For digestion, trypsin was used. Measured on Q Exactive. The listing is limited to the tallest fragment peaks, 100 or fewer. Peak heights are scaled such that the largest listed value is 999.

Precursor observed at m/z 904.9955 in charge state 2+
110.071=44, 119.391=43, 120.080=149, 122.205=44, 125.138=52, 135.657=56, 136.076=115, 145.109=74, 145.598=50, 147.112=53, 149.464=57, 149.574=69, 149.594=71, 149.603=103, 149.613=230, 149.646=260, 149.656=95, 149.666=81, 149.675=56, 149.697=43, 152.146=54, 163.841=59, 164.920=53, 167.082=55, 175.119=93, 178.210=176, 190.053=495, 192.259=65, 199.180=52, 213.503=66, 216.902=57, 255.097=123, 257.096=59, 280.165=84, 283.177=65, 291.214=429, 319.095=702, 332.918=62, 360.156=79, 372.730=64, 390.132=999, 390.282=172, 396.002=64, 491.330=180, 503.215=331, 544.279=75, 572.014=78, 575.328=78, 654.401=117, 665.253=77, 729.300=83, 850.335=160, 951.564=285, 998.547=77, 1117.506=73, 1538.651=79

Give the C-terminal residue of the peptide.
K, that is, lysine.

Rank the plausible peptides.
1. (+42.01)-M(+15.99)EALILEPSLYTVK(+144.10)	near certain

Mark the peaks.
136.076 is Y immonium, 145.109 is whole tag, 190.053 is b1, 255.097 is b2-CH4SO, 291.214 is y1, 319.095 is b2, 390.132 is b3, 390.282 is y2, 491.330 is y3, 503.215 is b4, 951.564 is y7